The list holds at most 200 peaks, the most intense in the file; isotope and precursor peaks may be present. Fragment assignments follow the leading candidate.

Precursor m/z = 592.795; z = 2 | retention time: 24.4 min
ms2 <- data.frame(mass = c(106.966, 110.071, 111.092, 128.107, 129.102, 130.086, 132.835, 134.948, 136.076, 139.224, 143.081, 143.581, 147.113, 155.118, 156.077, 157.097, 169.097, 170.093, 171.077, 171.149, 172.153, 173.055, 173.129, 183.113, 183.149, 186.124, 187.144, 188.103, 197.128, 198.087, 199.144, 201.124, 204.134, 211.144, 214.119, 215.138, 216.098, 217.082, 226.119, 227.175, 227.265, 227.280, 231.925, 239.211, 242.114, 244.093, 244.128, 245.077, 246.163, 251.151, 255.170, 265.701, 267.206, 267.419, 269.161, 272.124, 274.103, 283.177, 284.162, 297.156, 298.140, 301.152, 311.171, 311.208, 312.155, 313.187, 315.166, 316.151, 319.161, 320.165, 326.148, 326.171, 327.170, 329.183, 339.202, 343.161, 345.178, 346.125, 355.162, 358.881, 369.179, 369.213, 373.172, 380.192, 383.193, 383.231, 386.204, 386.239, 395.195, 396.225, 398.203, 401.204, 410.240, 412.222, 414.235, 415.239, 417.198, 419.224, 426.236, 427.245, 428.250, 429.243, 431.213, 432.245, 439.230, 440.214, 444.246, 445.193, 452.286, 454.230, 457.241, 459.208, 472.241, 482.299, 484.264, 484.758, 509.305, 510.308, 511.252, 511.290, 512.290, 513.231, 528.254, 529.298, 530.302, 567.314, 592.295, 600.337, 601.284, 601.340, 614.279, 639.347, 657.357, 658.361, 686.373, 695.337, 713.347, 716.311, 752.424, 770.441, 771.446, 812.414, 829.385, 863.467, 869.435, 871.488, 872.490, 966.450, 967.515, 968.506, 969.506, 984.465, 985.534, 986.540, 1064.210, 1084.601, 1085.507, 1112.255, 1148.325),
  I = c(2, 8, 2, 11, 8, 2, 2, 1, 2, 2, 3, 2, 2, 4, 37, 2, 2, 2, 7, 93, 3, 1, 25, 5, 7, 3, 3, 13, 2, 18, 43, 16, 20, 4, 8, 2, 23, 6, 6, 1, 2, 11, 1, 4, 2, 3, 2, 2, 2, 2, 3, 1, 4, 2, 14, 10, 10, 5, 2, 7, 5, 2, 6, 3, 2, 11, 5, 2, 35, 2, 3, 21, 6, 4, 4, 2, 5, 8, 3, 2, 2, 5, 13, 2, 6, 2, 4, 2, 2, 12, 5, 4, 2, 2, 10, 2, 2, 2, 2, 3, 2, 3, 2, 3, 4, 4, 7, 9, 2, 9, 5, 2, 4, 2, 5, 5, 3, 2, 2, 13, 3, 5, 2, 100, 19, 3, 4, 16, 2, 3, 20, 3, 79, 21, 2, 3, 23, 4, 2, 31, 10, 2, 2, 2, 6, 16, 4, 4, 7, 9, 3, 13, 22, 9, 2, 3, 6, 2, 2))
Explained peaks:
156.077: y1 +H
269.161: y2 +I
398.203: y3 +E
513.231: y4 +D
614.279: y5 +T
713.347: y6 +V
812.414: y7 +V
869.435: y8 +G
984.465: y9 +D
1085.507: y10 +T
201.124: b2 +VT
316.151: b3 +D
373.172: b4 +G
472.241: b5 +V
251.151: y2-H2O
380.192: y3-H2O
695.337: y6-H2O
966.450: y9-H2O
183.113: b2-H2O
298.140: b3-H2O
355.162: b4-H2O
454.230: b5-H2O
173.129: a2
345.178: a4
444.246: a5
272.124: internal DGV
274.103: internal TDG
346.125: internal TDE
445.193: internal VTDE
459.208: internal TDEI
110.071: immonium H
Proposed peptide: VTDGVVTDEIH - near certain
Chemical formula: C50H81N13O20
Calculated mass: 1183.5721 Da
Bond coverage: 10 of 10
Precursor neutral mass: 1183.575 Da
Order taken from the database: none

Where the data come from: The sample was digested using trypsin. MS2 fragmentation method: HCD.